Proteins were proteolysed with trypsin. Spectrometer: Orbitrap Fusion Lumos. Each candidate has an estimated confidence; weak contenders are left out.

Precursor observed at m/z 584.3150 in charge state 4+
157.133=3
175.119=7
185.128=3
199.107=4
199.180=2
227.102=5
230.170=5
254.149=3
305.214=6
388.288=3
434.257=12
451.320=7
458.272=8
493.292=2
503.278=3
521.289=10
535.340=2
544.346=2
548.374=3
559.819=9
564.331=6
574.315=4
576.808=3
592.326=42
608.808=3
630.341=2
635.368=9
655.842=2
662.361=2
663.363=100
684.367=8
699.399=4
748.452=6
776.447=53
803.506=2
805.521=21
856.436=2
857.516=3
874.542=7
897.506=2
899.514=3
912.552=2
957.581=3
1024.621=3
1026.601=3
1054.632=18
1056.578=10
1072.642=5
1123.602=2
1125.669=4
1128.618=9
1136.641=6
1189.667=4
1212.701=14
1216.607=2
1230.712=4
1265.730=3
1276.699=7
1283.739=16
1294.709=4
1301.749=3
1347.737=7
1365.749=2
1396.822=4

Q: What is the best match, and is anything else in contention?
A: [+304.2071]-ESAALLASAPM[+15.9949]S[+79.9663]PTK[+304.2071]R
How sure: 99%
Next best: n/a

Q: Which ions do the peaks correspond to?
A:
mz,ion
663.363,b4
776.447,b5
592.326,b3
805.521,y4
434.257,b1
521.289,b2
635.368,a4
559.819,parent-H3PO4⁴⁺
874.542,y5-H3PO4
1347.737,y10-H3PO4
175.119,y1
1276.699,y9-H3PO4
564.331,a3
748.452,a5
305.214,intact tag
574.315,b3-H2O
199.107,internal-PT
1189.667,y8-H3PO4
503.278,b2-H2O
608.808,y7²⁺
576.808,y7-CH4SO²⁺
157.133,internal-AL-CO
185.128,internal-AL
493.292,a2
1216.607,y7

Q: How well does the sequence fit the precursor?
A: The computed m/z is 584.3151; the error is therefore -0.1 ppm.

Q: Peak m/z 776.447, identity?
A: You are looking at b5 at m/z 776.447, which corresponds to the first 5 residues (ESAAL), charge 1+.

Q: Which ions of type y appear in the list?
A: y1, y4 and y7.